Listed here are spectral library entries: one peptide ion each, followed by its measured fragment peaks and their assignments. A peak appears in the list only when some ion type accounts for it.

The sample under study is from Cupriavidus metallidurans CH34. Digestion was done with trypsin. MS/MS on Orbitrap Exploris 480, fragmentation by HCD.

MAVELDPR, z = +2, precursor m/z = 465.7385
102.055 6 immonium E
104.053 19 immonium M
175.090 21 a_2
175.119 19 y_1
203.085 23 b_2
255.146 5 y_2-NH3
272.172 100 y_2
302.153 4 b_3
629.326 8 y_5
728.396 8 y_6
799.436 6 y_7
Conf.: very high, 99%

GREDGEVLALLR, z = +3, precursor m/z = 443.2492
157.134 15 int(LA-CO)
158.092 11 y_1-NH3
175.119 95 y_1
185.129 13 int(LA)
185.164 66 int(VL-CO)
213.159 28 int(VL)
271.177 10 y_2-NH3
288.203 17 y_2
384.257 7 y_3-NH3
401.287 32 y_3
458.199 14 b_4
472.325 73 y_4
515.217 10 b_5
585.407 55 y_5
616.270 25 a_6
644.261 100 b_6
715.340 23 a_7
743.335 44 b_7
Conf.: very high, 99%

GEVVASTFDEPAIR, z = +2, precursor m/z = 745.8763
157.134 38 int(AI-CO)
159.076 19 a_2
171.112 11 int(VA)
171.149 19 int(VV-CO)
175.118 44 y_1
185.129 19 int(AI)
187.071 84 b_2
199.144 13 int(VV)
245.076 7 int(DE)
258.145 18 a_3
282.181 7 int(PAI)
286.139 89 b_3
385.210 9 b_4
439.267 14 y_4-NH3
456.295 61 y_4
585.334 53 y_5
700.362 27 y_6
847.433 35 y_7
948.480 39 y_8
1017.491 7 y_9-H2O
1035.511 100 y_9
1088.540 7 y_10-H2O
1106.549 98 y_10
1205.604 31 y_11
Conf.: very high, 99%

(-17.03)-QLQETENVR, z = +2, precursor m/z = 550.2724
175.119 64 y_1
197.128 72 a_2
225.123 35 b_2
242.151 15 int(LQ)
257.162 7 y_2-NH3
258.109 17 int(QE)
274.187 20 y_2
353.182 49 b_3
371.203 9 y_3-NH3
388.231 42 y_3
429.210 34 y_7-H2O²⁺
499.264 8 y_4-H2O
517.271 39 y_4
618.319 100 y_5
729.354 30 y_6-H2O
747.360 86 y_6
858.401 22 y_7-NH3
Conf.: very high, 99%